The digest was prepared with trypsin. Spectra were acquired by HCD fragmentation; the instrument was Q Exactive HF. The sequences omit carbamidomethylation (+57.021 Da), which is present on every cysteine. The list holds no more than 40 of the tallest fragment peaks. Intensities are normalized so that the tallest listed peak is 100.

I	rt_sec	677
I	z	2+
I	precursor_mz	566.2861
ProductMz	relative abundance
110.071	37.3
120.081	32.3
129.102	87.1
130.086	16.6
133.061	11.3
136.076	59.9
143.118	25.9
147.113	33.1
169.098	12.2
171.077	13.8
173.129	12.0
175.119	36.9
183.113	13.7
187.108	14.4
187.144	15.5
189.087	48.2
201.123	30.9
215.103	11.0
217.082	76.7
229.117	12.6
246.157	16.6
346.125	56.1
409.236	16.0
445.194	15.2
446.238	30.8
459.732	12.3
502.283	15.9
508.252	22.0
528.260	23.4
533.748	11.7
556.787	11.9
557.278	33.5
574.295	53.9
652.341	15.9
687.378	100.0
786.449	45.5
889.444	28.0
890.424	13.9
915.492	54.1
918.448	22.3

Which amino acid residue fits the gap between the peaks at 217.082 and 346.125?
Difference 129.043, in line with glutamate (E) (residue mass 129.043).

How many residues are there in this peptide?
Number of residues: 10.

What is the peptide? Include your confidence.
1. SEEVLQAEAR, firm

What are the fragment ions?
175.119 y1+, 189.087 a2+, 201.123 EV-CO internal, 217.082 b2+, 229.117 EV internal, 246.157 y2+, 346.125 b3+, 445.194 b4+, 446.238 y4+, 557.278 precursor-H2O++, 574.295 y5+, 687.378 y6+, 786.449 y7+, 915.492 y8+

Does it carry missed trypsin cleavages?
None present.

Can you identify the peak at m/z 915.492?
That peak, m/z 915.492, is y8+: the last 8 residues (EVLQAEAR), charge 1+.

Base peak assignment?
The peak at m/z 687.378 is y6+: the last 6 residues (LQAEAR), charge 1+.

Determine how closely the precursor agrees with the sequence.
The error is +0.8 ppm relative to the theoretical m/z of 566.2857.